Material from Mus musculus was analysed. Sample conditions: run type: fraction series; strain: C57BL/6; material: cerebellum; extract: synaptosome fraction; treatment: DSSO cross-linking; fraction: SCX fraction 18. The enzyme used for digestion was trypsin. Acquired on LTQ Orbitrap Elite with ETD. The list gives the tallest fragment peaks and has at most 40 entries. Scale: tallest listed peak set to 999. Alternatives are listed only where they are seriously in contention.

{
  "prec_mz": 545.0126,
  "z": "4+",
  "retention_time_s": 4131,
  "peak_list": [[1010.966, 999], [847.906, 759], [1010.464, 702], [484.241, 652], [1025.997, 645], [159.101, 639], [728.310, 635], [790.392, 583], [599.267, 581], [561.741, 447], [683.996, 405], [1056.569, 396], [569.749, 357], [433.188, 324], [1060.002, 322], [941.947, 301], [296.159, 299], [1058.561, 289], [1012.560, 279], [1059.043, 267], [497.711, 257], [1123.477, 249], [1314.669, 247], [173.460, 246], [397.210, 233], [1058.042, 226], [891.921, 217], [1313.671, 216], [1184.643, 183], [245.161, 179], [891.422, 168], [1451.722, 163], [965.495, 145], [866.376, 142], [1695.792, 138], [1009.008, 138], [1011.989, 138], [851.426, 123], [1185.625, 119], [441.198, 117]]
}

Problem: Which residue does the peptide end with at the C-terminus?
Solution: Arginine (R)

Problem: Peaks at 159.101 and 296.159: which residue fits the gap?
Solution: Taking the difference yields 137.058, in agreement with histidine (H), residue mass 137.059.

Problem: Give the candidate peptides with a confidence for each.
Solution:
* [-17.0265]-QLEDTVTLRQEHEDSTHR (99%)

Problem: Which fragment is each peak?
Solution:
159.101	z1
296.159	z2
397.210	z3
484.241	z4
599.267	z5
728.310	z6
433.188	z7++
497.711	z8++
561.741	z9++
683.996	z17+++
1056.569	c9
1184.643	c10
1313.671	c11
790.392	c13++
847.906	c14++
891.422	c15++
941.947	c16++
1010.464	c17++
866.376	z7+H
1123.477	z9+H
891.921	c15++ isotope
1010.966	c17++ isotope
1314.669	c11 isotope